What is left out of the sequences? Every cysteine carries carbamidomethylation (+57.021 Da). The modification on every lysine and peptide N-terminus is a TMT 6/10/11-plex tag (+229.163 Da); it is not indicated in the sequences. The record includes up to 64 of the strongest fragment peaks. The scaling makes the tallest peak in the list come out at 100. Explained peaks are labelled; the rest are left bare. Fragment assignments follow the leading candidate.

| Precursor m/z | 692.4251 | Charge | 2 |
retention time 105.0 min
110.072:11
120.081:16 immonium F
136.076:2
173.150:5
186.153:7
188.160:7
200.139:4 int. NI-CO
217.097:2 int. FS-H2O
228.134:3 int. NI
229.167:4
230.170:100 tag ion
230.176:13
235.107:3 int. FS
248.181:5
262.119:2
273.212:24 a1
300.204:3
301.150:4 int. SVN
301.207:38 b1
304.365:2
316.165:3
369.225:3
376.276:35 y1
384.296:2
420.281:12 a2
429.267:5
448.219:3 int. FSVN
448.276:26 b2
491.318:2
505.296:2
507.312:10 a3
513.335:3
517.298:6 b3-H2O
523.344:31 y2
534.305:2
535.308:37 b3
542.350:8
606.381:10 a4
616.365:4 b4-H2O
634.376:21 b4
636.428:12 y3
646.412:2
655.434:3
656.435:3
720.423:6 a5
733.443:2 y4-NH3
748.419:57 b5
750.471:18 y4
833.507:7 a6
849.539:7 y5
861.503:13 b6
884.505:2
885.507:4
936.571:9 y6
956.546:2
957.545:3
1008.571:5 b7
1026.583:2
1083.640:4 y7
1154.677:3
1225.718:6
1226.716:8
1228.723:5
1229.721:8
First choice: AFSVNIFK
Estimated confidence: 99%
PTMs: only the fixed ones
Precursor error: +2.1 ppm
Intensity explained: 78%
Bond coverage: 7 of 7
Taxon: Homo sapiens
Observed mass: 1382.836 Da

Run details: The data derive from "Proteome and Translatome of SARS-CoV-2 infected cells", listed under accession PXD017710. Derived from Homo sapiens. Conditions of this sample: run type: fraction series; material: cells; fraction: 8. The protease used was trypsin. The fragmentation method was HCD, and the measurements were made on Q Exactive HF.